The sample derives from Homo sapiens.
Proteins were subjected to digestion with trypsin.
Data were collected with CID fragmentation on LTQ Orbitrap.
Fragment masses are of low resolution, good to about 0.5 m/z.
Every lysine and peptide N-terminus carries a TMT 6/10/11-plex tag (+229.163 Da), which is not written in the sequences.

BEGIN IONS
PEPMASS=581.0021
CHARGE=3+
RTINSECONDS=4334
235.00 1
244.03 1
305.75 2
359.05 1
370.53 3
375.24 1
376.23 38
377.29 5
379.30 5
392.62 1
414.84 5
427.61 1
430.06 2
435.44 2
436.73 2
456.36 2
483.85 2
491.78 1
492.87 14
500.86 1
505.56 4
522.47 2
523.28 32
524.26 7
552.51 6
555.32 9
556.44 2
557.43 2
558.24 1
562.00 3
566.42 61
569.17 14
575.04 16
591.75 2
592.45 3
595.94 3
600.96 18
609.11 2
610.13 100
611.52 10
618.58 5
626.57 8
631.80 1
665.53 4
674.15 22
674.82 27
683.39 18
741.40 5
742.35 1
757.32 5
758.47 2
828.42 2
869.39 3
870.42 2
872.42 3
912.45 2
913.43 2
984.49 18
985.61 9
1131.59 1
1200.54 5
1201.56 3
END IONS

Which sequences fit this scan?
LLVADQDFSFK (0.99)

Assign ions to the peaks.
376.23 = y1, 377.29 = y1 isotope, 379.30 = y4²⁺, 435.44 = b6²⁺, 456.36 = b2, 483.85 = b7-H2O²⁺, 492.87 = b7²⁺, 523.28 = y2, 524.26 = y2 isotope, 555.32 = b3, 556.44 = b3 isotope, 557.43 = b8-H2O²⁺, 566.42 = b8²⁺, 575.04 = precursor-H2O³⁺, 600.96 = b9-H2O²⁺, 610.13 = b9²⁺ or y3, 626.57 = b4, 674.15 = b10-H2O²⁺, 683.39 = b10²⁺, 741.40 = b5, 742.35 = b5 isotope, 757.32 = y4, 758.47 = y4 isotope, 869.39 = b6, 870.42 = b6 isotope, 872.42 = y5, 984.49 = b7, 985.61 = b7 isotope, 1131.59 = b8, 1200.54 = b9-H2O

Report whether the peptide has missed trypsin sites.
No, none.